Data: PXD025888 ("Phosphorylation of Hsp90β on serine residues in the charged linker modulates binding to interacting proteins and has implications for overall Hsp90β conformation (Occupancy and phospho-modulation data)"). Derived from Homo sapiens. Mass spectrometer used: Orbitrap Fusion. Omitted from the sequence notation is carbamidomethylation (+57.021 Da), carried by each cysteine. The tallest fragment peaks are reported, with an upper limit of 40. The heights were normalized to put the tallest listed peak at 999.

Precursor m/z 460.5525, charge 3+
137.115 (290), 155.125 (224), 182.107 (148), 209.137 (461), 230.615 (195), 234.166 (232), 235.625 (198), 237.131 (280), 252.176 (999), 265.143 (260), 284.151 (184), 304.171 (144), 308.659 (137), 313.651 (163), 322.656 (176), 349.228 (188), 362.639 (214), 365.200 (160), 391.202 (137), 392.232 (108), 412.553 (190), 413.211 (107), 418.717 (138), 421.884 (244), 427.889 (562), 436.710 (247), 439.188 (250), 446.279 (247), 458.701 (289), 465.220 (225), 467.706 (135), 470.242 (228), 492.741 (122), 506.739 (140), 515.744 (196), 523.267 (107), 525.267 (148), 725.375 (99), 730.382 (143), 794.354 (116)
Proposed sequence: R(+10.01)SHS(+79.97)PSIDGTPK(+8.01) (secure, 98%)
Mods: a heavy SILAC label on R1, phosphorylation on S4 and a heavy SILAC label on K12
Mass error: -0.3 ppm
Protein: Poly(A) polymerase gamma (PAPOLG, Q9BWT3)
Position in protein: 645-656
Species: Homo sapiens
Residues the ladder does not order: R1-H3, S4-P5, S6-I7, D8-T10
Marked peaks: y_2 at 252.176 | precursor-H3PO4³⁺ at 427.889 | y_1-H2O at 137.115 | b_8-H3PO4²⁺ at 436.710 | y_2-H2O at 234.166 | b_9-H3PO4²⁺ at 465.220 | y_1 at 155.125 | b_6-H2O²⁺ at 362.639 | b_10-H3PO4²⁺ at 515.744 | b_4-H3PO4²⁺ at 230.615 | b_6-H3PO4²⁺ at 322.656 | y_5 at 525.267 | b_3 at 391.202 | y_4-H2O at 392.232 | y_7 at 725.375